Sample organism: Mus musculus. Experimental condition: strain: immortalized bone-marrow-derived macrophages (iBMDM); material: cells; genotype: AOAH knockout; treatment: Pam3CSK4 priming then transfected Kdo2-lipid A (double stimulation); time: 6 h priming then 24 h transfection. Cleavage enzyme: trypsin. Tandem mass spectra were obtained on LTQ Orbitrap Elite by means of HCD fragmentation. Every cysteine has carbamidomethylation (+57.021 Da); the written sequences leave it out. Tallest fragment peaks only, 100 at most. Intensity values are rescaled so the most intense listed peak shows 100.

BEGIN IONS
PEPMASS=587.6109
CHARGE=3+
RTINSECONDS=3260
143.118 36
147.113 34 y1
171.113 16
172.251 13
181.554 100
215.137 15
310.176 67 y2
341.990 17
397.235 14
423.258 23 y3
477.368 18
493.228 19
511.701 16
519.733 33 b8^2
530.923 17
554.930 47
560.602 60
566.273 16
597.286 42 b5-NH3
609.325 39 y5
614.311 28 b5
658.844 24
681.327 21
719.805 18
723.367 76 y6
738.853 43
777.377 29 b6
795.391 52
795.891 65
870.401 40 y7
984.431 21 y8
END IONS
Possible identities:
* KLEENYNM[Oxidation]NDALYK [99%]
PTMs: oxidation on M8 | Molecular formula: C76H117N19O27S | Monoisotopic mass: 1759.8087 Da | Precursor error: +1.2 ppm | Share of listed intensity explained: 41% | Measured neutral mass: 1759.811 Da